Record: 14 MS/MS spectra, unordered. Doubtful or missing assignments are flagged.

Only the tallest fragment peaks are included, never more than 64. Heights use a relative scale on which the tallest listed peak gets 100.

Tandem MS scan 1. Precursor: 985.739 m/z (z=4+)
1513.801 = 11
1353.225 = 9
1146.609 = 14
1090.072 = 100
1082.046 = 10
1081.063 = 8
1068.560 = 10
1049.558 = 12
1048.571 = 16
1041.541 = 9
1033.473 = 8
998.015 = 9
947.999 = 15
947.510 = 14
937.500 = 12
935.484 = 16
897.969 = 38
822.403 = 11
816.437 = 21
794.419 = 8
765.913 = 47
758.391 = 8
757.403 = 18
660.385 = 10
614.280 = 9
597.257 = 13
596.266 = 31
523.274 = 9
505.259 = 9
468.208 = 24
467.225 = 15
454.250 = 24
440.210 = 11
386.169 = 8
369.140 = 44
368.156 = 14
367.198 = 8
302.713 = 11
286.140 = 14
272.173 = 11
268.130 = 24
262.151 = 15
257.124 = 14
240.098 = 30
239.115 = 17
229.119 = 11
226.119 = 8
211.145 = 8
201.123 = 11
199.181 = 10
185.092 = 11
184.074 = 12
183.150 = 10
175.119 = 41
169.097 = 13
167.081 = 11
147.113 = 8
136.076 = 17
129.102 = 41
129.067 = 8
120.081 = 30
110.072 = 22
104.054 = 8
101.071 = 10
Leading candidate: QQEVEPPMKS(+79.97)PAMLLPSTVYTPPTSAFNRPFIQR via the M+2 peak
Posterior probability: 90%
Calculated mass: 3936.9308 Da | Protein match: IDC1 protein (ham-5, V5IN79) | Precursor neutral mass: 3938.927 Da (M+2 peak)
Peaks accounted for: y1 (175.12) | y5 (660.39) | y13^2+ (765.91) | y14^2+ (816.44) | y15^2+ (897.97) | y16^2+ (947.51) | y17^2+ (998.02) | y18^2+ (1041.54) | y19^2+ (1090.07) | y20^2+ (1146.61) | b2 (257.12) | b3 (386.17) | b5 (614.28) | y13-17 (1513.80) | y13-17^2+ (757.40) | y19-18^2+ (1081.06) | b2-18 (239.12) | b2-17 (240.10) | b3-18 (368.16) | b3-17 (369.14) | b4-18 (467.23) | b4-17 (468.21) | b5-18 (596.27) | b5-17 (597.26) | a1 (101.07) | int PS-18 (167.08) | int PA (169.10) | int LP-28 (183.15) | int PS (185.09) | int TV (201.12) | int LP (211.15) | int EV (229.12) | int PST-18 (268.13) | int PST (286.14) | int PPMK (454.25) | immonium M (104.05) | immonium F (120.08) | immonium Y (136.08)

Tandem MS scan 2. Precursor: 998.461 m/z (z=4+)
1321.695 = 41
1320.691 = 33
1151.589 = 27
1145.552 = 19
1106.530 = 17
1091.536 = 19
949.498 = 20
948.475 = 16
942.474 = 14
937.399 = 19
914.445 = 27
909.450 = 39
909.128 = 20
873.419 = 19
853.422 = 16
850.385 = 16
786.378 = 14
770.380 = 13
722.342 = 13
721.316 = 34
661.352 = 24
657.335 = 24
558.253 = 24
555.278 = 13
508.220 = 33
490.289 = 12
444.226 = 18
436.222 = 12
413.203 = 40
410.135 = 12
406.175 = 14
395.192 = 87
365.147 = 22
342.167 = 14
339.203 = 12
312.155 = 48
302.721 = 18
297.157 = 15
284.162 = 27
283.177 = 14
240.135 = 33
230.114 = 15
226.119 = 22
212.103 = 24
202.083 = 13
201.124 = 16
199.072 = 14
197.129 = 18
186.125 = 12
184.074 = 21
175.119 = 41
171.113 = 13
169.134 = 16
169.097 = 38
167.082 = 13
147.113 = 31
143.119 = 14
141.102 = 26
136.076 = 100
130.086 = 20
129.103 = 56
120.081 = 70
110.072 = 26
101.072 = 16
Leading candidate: YSNVSFIGAQRPHGTPDPVSAVGSLY(+79.97)SNASEGGVGM(+15.99)ER via the M+1 peak
Posterior probability: 40%
Competing matches: YSNVSFIGAQRPHGTPDPVSAVGSLYS(+79.97)NASEGGVGM(+15.99)ER via the M+1 peak 10%
Precursor neutral mass: 3989.815 Da (M+1 peak)
Peaks accounted for (top candidate): y1 (175.12) | y4 (508.22) | y7 (721.32) | y8 (850.39) | y9 (937.40) | b3 (365.15) | b12 (1320.69) | b17^2+ (914.45) | b21^2+ (1091.54) | y7-64 (657.34) | y8-64 (786.38) | int PVS (284.16) | int DPV (312.16) | immonium Q (101.07) | immonium H (110.07) | immonium F (120.08) | immonium Y (136.08) | b12 isotope (1321.70)

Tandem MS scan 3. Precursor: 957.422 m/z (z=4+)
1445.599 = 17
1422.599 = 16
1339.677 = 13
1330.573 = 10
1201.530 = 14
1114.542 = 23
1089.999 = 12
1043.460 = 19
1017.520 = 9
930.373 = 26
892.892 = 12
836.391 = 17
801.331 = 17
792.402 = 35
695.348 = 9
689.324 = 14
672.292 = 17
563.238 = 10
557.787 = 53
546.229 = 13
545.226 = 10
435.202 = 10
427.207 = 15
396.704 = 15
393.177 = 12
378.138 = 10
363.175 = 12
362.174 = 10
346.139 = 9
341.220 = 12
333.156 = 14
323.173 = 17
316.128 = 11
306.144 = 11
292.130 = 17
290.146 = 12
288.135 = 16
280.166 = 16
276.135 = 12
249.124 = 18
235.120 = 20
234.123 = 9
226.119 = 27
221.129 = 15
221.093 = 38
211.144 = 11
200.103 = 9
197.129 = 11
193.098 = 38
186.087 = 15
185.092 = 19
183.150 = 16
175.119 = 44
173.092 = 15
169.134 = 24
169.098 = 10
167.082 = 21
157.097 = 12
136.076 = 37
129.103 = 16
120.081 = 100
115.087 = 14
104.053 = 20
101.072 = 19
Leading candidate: GYATSTPLS(+79.97)PSVQANFQGFTFVDESALEENMHDR via the M+1 peak
Posterior probability: 35%
Competing matches: GYATST(+79.97)PLSPSVQANFQGFTFVDESALEENMHDR via the M+1 peak 20%; GYATSTPLS(+79.97)PSVQAN(+0.98)FQGFTFVDESALEENMHDR 10%; GYATSTPLSPS(+79.97)VQANFQGFTFVDESALEENMHDR via the M+1 peak 5%
Precursor neutral mass: 3825.659 Da (M+1 peak)
Peaks accounted for (top candidate): y1 (175.12) | y2 (290.15) | y3 (427.21) | y5 (672.29) | y6 (801.33) | y7 (930.37) | y8 (1043.46) | y10 (1201.53) | y11 (1330.57) | y12 (1445.60) | b2 (221.09) | b3 (292.13) | b4 (393.18) | a2 (193.10) | int GFT-18 (288.14) | int GFT (306.14) | int ANF (333.16) | int FVD (362.17) | immonium Q (101.07) | immonium M (104.05) | immonium F (120.08) | immonium Y (136.08)

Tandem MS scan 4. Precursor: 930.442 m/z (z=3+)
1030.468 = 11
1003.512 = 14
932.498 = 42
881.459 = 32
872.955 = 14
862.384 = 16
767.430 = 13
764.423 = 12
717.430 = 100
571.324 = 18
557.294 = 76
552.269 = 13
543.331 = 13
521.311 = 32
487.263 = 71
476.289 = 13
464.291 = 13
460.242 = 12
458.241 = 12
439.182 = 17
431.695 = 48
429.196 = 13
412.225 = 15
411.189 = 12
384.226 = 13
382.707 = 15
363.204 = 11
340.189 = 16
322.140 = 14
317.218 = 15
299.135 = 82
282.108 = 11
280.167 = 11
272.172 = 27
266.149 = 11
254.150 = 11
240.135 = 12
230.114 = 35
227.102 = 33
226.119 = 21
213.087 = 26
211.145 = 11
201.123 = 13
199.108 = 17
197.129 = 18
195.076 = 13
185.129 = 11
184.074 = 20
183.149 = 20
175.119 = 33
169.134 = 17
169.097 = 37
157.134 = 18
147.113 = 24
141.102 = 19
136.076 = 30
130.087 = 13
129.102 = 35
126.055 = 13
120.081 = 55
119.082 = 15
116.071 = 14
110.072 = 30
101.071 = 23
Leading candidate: TGYMTLDIQ(+0.98)IPDPEIAPAPPT(+79.97)PGASR
Posterior probability: 30%
Competing matches: TGYMTLDIQIPDPEIAPAPPT(+79.97)PGASR via the M+1 peak 25%
Precursor neutral mass: 2788.304 Da
Peaks accounted for (top candidate): y1 (175.12) | y5 (487.26) | y8 (862.38) | y8^2+ (431.70) | y10 (1030.47) | b3 (322.14) | y8-98^2+ (382.71) | y10-98 (932.50) | immonium Y (136.08)

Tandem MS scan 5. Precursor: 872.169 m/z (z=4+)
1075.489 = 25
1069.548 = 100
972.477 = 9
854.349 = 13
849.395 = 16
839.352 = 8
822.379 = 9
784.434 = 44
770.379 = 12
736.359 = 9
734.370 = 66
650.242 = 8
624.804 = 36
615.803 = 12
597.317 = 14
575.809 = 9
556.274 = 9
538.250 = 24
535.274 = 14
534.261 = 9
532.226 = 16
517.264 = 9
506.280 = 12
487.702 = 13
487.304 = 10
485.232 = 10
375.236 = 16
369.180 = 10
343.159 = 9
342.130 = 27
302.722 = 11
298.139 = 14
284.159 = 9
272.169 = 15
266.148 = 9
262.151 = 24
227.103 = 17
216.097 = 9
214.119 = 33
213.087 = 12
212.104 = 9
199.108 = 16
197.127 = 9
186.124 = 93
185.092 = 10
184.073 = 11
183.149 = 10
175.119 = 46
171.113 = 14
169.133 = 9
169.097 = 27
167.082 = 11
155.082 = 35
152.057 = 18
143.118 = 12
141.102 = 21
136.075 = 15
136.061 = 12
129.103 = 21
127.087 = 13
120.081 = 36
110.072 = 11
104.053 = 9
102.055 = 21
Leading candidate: NGTT(+79.97)PVPTSGAAAAPNGTGAGSNTLAVPGMPAEAIQR via the M+1 peak
Posterior probability: 40%
Competing matches: NGT(+79.97)TPVPTSGAAAAPNGTGAGSNTLAVPGMPAEAIQR via the M+1 peak 10%
Precursor neutral mass: 3484.647 Da (M+1 peak)
Peaks accounted for (top candidate): y1 (175.12) | y4 (487.30) | y7 (784.43) | y9 (972.48) | y10 (1069.55) | y10^2+ (535.27) | b6 (650.24) | y11-18^2+ (575.81) | int AAA (214.12) | int SGA (216.10) | int PAE (298.14) | int PTSG (343.16) | int PAEA (369.18) | int PTSGAA (485.23) | immonium E (102.06) | immonium M (104.05)

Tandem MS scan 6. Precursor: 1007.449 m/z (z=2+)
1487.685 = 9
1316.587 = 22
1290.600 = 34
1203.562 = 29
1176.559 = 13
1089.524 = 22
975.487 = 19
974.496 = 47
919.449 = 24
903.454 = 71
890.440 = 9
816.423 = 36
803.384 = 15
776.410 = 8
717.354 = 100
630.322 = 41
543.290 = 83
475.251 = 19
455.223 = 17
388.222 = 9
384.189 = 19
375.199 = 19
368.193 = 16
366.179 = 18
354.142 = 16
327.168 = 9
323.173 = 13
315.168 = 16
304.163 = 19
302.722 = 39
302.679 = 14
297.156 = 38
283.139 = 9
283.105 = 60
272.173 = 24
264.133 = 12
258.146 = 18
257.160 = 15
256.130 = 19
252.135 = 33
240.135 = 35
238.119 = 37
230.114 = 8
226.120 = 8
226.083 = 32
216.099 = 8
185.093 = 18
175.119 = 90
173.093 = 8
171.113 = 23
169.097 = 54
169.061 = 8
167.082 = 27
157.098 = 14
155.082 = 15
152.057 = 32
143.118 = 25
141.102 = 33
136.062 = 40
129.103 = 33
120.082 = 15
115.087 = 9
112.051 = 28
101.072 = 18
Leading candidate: GLSGLS(+79.97)QSNDASVSSPAAER via the M+1 peak
Posterior probability: 95%
Calculated mass: 2011.8848 Da | Protein match: Translation initiation factor 4E (NCU03717, Q7S7Y2) | Precursor neutral mass: 2012.883 Da (M+1 peak)
Peaks accounted for: y1 (175.12) | y2 (304.16) | y3 (375.20) | y5 (543.29) | y6 (630.32) | y7 (717.35) | y8 (816.42) | y9 (903.45) | y10 (974.50) | y11 (1089.52) | y12 (1203.56) | y13 (1290.60) | b2 (171.11) | b3 (258.15) | b4 (315.17) | y15-98 (1487.69) | b3-18 (240.14) | b4-18 (297.16) | a2 (143.12) | int PA-28 (141.10) | int SP-28 (157.10) | int SP-18 (167.08) | int PA (169.10) | int SP (185.09) | int QS (216.10) | int SPA-18 (238.12) | int SPA (256.13) | int SPAA (327.17) | immonium Q (101.07)

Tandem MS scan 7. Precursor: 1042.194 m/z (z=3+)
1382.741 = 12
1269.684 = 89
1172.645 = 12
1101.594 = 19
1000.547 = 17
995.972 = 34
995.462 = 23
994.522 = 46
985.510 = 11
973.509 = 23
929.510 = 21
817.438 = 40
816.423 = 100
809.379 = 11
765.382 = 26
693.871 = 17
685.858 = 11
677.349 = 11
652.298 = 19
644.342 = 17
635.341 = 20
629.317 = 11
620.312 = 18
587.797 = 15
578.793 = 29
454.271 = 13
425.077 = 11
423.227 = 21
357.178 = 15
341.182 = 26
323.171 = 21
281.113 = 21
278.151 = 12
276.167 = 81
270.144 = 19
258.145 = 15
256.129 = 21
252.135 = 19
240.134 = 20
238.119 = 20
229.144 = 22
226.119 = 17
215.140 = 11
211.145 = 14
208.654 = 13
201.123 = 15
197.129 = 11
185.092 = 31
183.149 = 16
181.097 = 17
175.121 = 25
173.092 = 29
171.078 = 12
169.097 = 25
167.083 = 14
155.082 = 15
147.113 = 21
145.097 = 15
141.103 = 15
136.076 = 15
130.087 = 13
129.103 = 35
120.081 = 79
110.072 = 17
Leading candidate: SSTPPLNT(+79.97)PSHTQTLVLPATALPSQLDTR via the M+1 peak
Posterior probability: 25%
Competing matches: S(+79.97)STPPLNTPSHTQTLVLPATALPSQLDTR via the M+1 peak 25%; SST(+79.97)PPLNTPSHTQTLVLPATALPSQLDTR via the M+1 peak 15%; SS(+79.97)TPPLNTPSHTQTLVLPATALPSQLDTR via the M+1 peak 10%
Precursor neutral mass: 3123.560 Da (M+1 peak)
Peaks accounted for (top candidate): y1 (175.12) | y2 (276.17) | y7 (816.42) | y8 (929.51) | y9 (1000.55) | y10 (1101.59) | y11 (1172.65) | y12 (1269.68) | y12^2+ (635.34) | int PAT-18 (252.14) | int PAT (270.14) | int PATA (341.18) | int QLD (357.18) | int PATAL (454.27) | immonium H (110.07)

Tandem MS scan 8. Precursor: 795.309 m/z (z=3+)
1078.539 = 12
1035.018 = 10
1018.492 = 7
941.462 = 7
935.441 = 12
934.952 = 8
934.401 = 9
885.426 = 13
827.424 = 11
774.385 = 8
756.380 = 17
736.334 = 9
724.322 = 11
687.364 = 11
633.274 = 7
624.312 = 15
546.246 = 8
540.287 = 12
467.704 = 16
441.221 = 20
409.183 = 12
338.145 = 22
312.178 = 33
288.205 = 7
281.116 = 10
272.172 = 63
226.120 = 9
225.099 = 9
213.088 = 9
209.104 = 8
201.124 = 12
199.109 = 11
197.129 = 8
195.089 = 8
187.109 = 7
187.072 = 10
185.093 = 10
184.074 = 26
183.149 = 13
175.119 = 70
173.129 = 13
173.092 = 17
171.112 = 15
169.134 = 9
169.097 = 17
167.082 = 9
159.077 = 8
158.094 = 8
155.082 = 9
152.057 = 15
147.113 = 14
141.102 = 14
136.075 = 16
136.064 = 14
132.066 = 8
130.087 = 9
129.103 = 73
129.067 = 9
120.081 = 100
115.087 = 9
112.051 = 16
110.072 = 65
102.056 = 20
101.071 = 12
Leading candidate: AEHAHSVSDAGS(+79.97)DNAS(+79.97)FVEHR via the M+1 peak
Posterior probability: 99%
Calculated mass: 2381.9063 Da | Protein match: Oxysterol binding protein 1 (NCU00579, V5IQK7) | Precursor neutral mass: 2382.905 Da (M+1 peak)
Peaks accounted for: y1 (175.12) | y2 (312.18) | y3 (441.22) | y4 (540.29) | y5 (687.36) | b3 (338.15) | b4 (409.18) | b5 (546.25) | b6 (633.27) | b9 (934.40) | b9^2+ (467.70) | y1-17 (158.09) | y6-98 (756.38) | y7-98 (827.42) | y8-98 (941.46) | a2 (173.09) | int AG-28 (101.07) | int AG (129.07) | int DA-28 (159.08) | int SV-18 (169.10) | int DA (187.07) | int SV (187.11) | int HA (209.10) | int HS (225.10) | immonium E (102.06) | immonium H (110.07) | immonium F (120.08)

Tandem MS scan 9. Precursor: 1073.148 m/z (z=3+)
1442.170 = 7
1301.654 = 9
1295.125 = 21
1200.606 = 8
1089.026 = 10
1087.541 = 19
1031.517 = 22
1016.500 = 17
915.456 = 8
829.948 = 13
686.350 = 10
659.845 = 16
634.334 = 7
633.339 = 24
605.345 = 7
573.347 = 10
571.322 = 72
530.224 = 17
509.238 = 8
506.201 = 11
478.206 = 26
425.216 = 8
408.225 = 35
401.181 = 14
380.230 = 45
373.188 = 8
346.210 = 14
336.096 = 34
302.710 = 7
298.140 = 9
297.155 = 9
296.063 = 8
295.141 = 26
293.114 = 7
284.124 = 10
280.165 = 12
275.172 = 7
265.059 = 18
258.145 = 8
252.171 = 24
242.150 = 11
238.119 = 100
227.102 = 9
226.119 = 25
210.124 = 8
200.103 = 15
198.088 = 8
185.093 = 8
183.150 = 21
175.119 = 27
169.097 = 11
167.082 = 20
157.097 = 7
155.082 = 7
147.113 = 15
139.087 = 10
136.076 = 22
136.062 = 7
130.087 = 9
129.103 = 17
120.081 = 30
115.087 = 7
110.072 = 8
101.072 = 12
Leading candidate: S(+79.97)PAYEPSLDDGSGSDVQLPAGLEYDELRR via the M+1 peak
Posterior probability: 90%
Calculated mass: 3215.4296 Da | Protein match: C3H1-type domain-containing protein (NCU04254, Q7S7T0) | Precursor neutral mass: 3216.422 Da (M+1 peak)
Peaks accounted for: y1 (175.12) | y4 (573.35) | y11^2+ (659.85) | y14^2+ (829.95) | y19^2+ (1031.52) | y20^2+ (1089.03) | y24^2+ (1295.13) | b2 (265.06) | b3 (336.10) | y11-17 (1301.65) | b2-98 (167.08) | b3-98 (238.12) | b4-98 (401.18) | b5-98 (530.22) | int PAG (226.12) | int AGL (242.15) | immonium Q (101.07) | immonium Y (136.08)

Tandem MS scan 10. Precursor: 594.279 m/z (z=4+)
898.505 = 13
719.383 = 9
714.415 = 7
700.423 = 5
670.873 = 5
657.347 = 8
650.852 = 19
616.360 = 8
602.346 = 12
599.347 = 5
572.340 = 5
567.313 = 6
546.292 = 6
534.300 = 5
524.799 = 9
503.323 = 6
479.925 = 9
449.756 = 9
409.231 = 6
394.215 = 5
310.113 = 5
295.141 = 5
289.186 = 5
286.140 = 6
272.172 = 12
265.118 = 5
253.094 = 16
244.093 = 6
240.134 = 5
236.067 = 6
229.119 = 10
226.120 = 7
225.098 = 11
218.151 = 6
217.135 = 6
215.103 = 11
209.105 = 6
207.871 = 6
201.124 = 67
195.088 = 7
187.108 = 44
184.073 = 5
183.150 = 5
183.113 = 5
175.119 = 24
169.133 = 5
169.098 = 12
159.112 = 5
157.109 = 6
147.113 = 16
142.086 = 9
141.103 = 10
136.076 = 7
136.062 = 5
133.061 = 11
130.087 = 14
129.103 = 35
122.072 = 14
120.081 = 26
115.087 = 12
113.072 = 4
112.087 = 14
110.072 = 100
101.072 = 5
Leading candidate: DQQSQHM(+15.99)IPQS(+79.97)VPAALHHPR via the M+1 peak
Posterior probability: 50%
Competing matches: DQQS(+79.97)QHM(+15.99)IPQSVPAALHHPR via the M+1 peak 30%
Precursor neutral mass: 2373.087 Da (M+1 peak)
Peaks accounted for (top candidate): y1 (175.12) | y2 (272.17) | y3 (409.23) | y4 (546.29) | y8 (898.51) | y8^2+ (449.76) | b2 (244.09) | y1-18 (157.11) | int PAA (240.13) | immonium Q (101.07) | immonium H (110.07) | immonium R-17 (112.09)

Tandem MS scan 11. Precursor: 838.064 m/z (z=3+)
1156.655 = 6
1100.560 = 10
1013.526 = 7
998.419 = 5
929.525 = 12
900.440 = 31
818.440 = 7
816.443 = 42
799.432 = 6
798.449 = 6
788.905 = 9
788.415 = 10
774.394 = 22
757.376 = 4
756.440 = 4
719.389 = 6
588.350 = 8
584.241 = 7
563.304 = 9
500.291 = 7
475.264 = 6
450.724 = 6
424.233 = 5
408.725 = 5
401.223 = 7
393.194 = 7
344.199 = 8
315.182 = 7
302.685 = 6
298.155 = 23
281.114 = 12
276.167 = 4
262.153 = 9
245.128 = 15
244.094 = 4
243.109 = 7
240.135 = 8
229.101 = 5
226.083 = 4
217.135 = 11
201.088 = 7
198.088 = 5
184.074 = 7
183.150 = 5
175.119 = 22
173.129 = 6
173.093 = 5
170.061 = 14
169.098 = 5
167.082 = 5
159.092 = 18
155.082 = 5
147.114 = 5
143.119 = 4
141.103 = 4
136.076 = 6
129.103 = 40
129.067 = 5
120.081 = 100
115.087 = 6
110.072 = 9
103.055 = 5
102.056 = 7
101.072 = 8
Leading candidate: GADRDS(+79.97)PDFAGGGAGGILPMITAQR via the M+2 peak
Posterior probability: 90%
Competing matches: WKPFVGVGAENQSIGS(+79.97)PNGLMSR via the M+1 peak 5%
Calculated mass: 2509.1421 Da | Protein match: Protein CASP (NCU04124, Q1K7M7) | Precursor neutral mass: 2511.170 Da (M+2 peak)
Peaks accounted for (top candidate): y1 (175.12) | y4 (475.26) | y5 (588.35) | y6 (719.39) | y7 (816.44) | y7^2+ (408.73) | y8 (929.53) | y11 (1156.66) | b2 (129.07) | b3 (244.09) | b3-18 (226.08) | b6-98 (584.24) | a2 (101.07) | int AGGG (243.11) | immonium F (120.08)

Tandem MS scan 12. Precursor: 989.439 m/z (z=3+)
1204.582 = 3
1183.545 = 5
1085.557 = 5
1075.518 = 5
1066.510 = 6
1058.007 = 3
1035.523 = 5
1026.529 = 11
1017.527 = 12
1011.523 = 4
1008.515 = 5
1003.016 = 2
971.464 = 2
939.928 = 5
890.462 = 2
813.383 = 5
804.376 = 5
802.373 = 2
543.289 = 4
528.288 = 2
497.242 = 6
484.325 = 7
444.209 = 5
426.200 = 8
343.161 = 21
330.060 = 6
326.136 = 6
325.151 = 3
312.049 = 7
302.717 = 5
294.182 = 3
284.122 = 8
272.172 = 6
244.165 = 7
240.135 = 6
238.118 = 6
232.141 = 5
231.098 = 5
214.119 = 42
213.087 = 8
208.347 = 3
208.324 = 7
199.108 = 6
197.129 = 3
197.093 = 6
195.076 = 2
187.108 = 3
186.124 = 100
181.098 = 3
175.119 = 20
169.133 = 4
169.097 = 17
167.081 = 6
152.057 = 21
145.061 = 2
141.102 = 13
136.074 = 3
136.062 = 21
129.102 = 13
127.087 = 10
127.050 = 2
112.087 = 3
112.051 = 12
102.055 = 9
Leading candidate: NVETASDPTIVQQGSSS(+79.97)PELGRSS(+79.97)TTR via the M+2 peak
Posterior probability: 15%
Competing matches: NVETASDPTIVQQGSSS(+79.97)PELGRS(+79.97)STTR via the M+2 peak 15%; NVETASDPTIVQQGSSS(+79.97)PELGRSSTT(+79.97)R via the M+2 peak 5%; NVETASDPTIVQQGSSS(+79.97)PELGRSST(+79.97)TR via the M+2 peak 5%
Precursor neutral mass: 2965.295 Da (M+2 peak)
Peaks accounted for (top candidate): y1 (175.12) | y10 (1183.55) | b2 (214.12) | b3 (343.16) | b4 (444.21) | y10-98^2+ (543.29) | y20-98^2+ (1075.52) | b2-17 (197.09) | b3-18 (325.15) | b3-17 (326.14) | b4-18 (426.20) | a2 (186.12) | int GS-18 (127.05) | int GS (145.06) | int PT-18 (181.10) | int PT (199.11) | int DP (213.09) | int ET (231.10) | immonium E (102.06) | immonium R-17 (112.09)

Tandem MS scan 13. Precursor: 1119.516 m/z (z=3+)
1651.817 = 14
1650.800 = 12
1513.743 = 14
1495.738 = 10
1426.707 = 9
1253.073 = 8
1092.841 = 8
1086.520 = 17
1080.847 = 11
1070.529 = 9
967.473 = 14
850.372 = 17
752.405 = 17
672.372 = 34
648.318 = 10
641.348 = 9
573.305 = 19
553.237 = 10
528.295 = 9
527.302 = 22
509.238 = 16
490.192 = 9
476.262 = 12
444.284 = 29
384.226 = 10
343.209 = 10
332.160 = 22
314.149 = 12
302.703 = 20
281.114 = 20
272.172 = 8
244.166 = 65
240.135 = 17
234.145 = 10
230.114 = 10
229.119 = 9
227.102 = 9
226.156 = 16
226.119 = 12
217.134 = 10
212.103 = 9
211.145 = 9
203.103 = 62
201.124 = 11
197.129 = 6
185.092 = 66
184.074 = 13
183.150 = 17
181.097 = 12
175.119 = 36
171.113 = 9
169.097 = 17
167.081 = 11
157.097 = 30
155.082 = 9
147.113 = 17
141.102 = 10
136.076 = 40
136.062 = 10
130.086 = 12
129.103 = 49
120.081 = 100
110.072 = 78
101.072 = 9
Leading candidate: RSSLEVPEEAGSAISHPADGNSNGAAPAEAGT(+79.97)PK via the M+2 peak
Posterior probability: 85%
Calculated mass: 3353.5161 Da | Protein match: Rho-GTPase-activating protein 8 (NCU09537, Q7S2C4) | Precursor neutral mass: 3355.526 Da (M+2 peak)
Peaks accounted for: y1 (147.11) | y2 (244.17) | y5 (553.24) | y8 (850.37) | b5 (573.31) | b6 (672.37) | b14 (1426.71) | b15 (1513.74) | b16 (1650.80) | b19^2+ (967.47) | b26^2+ (1253.07) | y1-18 (129.10) | y1-17 (130.09) | y2-18 (226.16) | y4-98 (384.23) | b3-17 (314.15) | b7-17 (752.41) | b13-18^2+ (648.32) | b15-18 (1495.74) | int AAP (240.14) | immonium H (110.07) | b16 isotope (1651.82)

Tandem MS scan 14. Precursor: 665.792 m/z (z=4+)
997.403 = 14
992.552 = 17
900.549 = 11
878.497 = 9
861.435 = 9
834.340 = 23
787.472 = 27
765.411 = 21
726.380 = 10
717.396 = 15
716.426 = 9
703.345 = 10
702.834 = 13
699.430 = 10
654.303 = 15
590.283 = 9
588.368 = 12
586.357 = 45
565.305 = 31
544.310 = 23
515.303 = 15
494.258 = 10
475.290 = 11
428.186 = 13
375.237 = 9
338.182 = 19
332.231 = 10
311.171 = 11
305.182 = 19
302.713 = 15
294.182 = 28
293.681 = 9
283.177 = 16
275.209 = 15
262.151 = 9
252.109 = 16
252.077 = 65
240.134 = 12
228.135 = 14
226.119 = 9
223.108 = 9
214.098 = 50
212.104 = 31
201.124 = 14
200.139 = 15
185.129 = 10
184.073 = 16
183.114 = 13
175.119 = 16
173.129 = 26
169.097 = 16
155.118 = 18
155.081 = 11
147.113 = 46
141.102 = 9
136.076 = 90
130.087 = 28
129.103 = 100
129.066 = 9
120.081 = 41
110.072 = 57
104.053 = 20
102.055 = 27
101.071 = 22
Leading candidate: SRDS(+79.97)PPYGDISPGASGSSPHHDISR via the M+1 peak
Posterior probability: 50%
Competing matches: S(+79.97)RDSPPYGDISPGASGSSPHHDISR via the M+1 peak 25%; SRDSPPY(+79.97)GDISPGASGSSPHHDISR via the M+1 peak 10%
Protein match: Uncharacterized protein (NCU11236, A7UW48) | Precursor neutral mass: 2659.139 Da (M+1 peak)
Peaks accounted for (top candidate): y1 (175.12) | y2 (262.15) | y3 (375.24) | y7 (861.44) | y11^2+ (590.28) | y13^2+ (654.30) | y14^2+ (702.83) | b4-98 (428.19) | immonium H (110.07) | immonium Y (136.08)

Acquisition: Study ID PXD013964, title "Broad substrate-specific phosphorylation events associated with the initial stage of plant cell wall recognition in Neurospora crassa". The sample was taken from Neurospora crassa. The proteins underwent trypsin digestion. The measurements were made on Q Exactive.